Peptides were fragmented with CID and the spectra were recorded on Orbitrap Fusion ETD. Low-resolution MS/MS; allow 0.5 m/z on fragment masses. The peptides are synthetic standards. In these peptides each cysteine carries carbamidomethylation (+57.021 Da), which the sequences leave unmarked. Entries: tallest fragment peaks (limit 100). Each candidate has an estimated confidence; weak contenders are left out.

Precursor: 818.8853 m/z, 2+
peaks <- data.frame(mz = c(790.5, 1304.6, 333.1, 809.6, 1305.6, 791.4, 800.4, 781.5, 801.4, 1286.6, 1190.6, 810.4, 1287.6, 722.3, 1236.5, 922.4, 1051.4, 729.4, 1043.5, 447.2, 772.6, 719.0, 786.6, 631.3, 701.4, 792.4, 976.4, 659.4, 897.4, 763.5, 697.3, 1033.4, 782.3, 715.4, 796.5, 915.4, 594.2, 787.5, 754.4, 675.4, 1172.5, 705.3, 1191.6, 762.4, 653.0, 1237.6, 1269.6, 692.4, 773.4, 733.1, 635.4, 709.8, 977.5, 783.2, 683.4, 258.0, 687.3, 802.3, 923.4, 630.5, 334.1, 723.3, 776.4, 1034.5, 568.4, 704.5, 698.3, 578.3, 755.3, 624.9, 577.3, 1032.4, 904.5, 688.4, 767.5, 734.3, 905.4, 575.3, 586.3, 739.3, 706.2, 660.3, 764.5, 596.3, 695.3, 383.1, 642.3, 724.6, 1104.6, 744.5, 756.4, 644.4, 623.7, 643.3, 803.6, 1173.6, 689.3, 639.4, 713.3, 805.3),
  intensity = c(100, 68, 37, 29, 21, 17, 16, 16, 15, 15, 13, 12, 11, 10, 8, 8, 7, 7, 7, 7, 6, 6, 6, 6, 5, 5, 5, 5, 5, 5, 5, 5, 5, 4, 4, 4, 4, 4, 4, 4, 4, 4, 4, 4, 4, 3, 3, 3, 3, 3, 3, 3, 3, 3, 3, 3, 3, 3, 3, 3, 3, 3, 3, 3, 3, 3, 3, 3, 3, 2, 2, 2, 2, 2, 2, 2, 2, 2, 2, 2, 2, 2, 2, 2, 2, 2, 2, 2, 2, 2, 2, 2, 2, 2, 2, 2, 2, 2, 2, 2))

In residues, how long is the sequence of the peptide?
15 residues long.

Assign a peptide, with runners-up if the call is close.
EASIGQELSKFNPCG
How sure: 99%

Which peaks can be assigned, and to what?
| m/z | ion |
|---|---|
| 333.1 | y3 |
| 383.1 | b4-18 |
| 447.2 | y4 |
| 586.3 | b6 |
| 594.2 | y5 |
| 687.3 | a7 |
| 697.3 | b7-18 |
| 705.3 | y6-17 |
| 706.2 | y6-17 M+1 |
| 722.3 | y6 |
| 723.3 | y6 M+1 |
| 781.5 | b14^2 |
| 800.4 | a8 |
| 897.4 | b9-18 |
| 904.5 | y8-18 |
| 915.4 | b9 |
| 922.4 | y8 |
| 923.4 | y8 M+1 |
| 1033.4 | y9-18 |
| 1043.5 | b10 |
| 1051.4 | y9 |
| 1172.5 | b11-18 |
| 1190.6 | b11 |
| 1191.6 | b11 M+1 |
| 1236.5 | y11 |
| 1237.6 | y11 M+1 |
| 1286.6 | b12-18 |
| 1304.6 | b12 |
| 1305.6 | b12 M+1 |

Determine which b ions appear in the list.
b6, b9, b10, b11, b12 and b14.

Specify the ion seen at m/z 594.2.
m/z 594.2 represents y5, namely the last 5 residues (FNPCG), charge 1+.

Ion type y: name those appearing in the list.
y3, y4, y5, y6, y8, y9 and y11.